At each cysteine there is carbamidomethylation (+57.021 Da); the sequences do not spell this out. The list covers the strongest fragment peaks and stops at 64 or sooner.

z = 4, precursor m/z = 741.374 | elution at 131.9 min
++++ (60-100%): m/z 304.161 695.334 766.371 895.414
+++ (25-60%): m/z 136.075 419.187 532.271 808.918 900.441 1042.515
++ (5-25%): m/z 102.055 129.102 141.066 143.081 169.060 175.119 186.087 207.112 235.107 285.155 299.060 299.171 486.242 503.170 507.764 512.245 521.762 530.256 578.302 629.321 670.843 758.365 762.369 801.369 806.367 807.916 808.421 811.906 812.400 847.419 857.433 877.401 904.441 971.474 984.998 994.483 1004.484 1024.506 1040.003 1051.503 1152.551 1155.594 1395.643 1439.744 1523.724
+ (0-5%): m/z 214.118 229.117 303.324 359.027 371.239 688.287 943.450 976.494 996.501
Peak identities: none
Best hit: no peptide assigned

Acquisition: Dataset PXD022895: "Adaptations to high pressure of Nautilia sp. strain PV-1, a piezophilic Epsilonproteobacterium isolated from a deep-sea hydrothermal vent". Organism(s): Nautilia sp. PV-1. Experimental condition: strain: PV-1; material: cells; genome: NZ_CP026530. For digestion, trypsin was used. The instrument used was Q Exactive HF.